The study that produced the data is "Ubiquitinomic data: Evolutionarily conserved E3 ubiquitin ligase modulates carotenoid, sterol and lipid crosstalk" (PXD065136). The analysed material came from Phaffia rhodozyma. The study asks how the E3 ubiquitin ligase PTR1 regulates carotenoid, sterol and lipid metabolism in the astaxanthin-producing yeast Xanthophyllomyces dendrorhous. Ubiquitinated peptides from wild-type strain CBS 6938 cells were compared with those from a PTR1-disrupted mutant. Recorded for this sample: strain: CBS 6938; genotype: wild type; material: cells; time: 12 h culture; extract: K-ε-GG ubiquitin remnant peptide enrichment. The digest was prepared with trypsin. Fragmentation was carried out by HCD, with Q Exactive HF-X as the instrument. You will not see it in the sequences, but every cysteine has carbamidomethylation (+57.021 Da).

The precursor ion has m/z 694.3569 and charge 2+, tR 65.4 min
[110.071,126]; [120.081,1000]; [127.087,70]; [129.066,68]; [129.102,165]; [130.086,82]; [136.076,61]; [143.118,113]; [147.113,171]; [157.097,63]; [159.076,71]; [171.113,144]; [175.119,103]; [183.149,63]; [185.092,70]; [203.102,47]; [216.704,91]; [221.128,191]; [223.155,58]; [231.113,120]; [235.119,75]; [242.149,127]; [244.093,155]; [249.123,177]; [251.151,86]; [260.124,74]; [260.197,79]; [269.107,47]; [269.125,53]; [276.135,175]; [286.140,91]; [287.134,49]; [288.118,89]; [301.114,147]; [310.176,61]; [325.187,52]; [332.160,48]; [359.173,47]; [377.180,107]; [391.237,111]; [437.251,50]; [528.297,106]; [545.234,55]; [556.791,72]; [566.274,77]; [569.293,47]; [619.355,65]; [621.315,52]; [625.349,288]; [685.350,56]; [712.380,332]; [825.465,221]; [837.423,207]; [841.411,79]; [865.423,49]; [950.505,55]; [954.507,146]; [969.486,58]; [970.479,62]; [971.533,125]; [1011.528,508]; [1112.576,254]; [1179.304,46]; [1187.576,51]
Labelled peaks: {"110.071": "imm. H", "120.081": "imm. F", "129.066": "b2", "129.102": "y1-H2O", "130.086": "y1-NH3", "147.113": "y1", "157.097": "internal-SP-CO", "159.076": "internal-TG", "185.092": "internal-SP", "221.128": "internal-FT-CO", "231.113": "internal-FT-H2O", "235.119": "internal-PH", "249.123": "internal-FT", "260.197": "y2", "269.107": "internal-HM", "276.135": "b3", "288.118": "internal-TGE", "359.173": "b4-H2O", "377.180": "b4", "391.237": "y3", "528.297": "y4", "545.234": "b6-H2O", "556.791": "y10++", "625.349": "y5", "685.350": "parent-H2O++", "712.380": "y6", "825.465": "y7", "954.507": "y8", "1011.528": "y9", "1112.576": "y10"}
Best candidate: GAFTGEISPHMLK (high)
Mods: none
Molecular formula: C62H98N16O18S
Precursor error: +1.9 ppm
Matched intensity: 65%